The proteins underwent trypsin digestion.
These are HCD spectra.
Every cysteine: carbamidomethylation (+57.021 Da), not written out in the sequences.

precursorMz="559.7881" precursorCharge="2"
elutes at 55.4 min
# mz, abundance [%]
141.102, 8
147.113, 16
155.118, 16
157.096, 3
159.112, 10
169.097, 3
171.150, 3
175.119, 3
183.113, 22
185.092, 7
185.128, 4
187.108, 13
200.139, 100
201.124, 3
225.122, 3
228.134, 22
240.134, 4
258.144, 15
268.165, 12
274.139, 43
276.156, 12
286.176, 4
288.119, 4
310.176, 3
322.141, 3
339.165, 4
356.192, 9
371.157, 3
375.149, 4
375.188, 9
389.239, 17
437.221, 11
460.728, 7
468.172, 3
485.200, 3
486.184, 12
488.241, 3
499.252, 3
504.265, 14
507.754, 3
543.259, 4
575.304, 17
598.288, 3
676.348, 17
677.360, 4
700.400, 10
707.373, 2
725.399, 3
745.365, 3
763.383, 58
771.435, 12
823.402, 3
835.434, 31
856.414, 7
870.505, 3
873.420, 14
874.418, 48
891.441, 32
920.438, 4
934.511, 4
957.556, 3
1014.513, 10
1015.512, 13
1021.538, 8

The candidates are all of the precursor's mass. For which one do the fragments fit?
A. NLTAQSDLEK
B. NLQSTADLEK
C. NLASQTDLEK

B - NLQSTADLEK.

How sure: 99%
Peak labels:
147.113 → y1
200.139 → a2
228.134 → b2
258.144 → y2-18
276.156 → y2
288.119 → int TAD
339.165 → b3-17
356.192 → b3
375.149 → int STAD
389.239 → y3
437.221 → y8-18^2
504.265 → y4
575.304 → y5
598.288 → b6-17
676.348 → y6
745.365 → y7-18
763.383 → y7
874.418 → y8-17
891.441 → y8